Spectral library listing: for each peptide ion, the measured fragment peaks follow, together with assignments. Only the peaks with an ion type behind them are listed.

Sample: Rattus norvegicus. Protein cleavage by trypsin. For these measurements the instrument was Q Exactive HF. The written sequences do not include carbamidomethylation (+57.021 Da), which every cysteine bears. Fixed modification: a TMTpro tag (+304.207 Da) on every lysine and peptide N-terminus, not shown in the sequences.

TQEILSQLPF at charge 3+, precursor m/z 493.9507
120.0807: 4 = F immonium
166.0862: 2 = y1
173.1282: 1 = internal LS-CO
183.1127: 2 = internal LS-H2O
198.0872: 1 = internal SQ-H2O
199.1804: 2 = internal IL-CO
201.1233: 3 = internal LS
214.1550: 2 = internal QL-CO
216.0978: 12 = internal SQ
227.1753: 2 = internal IL
242.1497: 1 = internal QL
258.1085: 1 = internal QE
263.1390: 68 = y2
305.2144: 3 = tag ion
311.1713: 8 = internal LSQ-H2O
329.1819: 10 = internal LSQ
376.2229: 3 = y3
378.2661: 2 = a1
406.2621: 17 = b1
442.2656: 4 = internal ILSQ
506.3256: 2 = a2
516.3101: 7 = b2-H2O
534.3206: 27 = b2
635.3681: 10 = a3
646.3356: 3 = b3-NH3
663.3632: 100 = b3
748.4525: 7 = a4
758.4357: 1 = b4-H2O
759.4200: 3 = b4-NH3
776.4470: 44 = b4
889.5306: 8 = b5
958.5519: 7 = b6-H2O
976.5627: 4 = b6
1086.6093: 2 = b7-H2O
1104.6221: 2 = b7
How sure: very high, 99%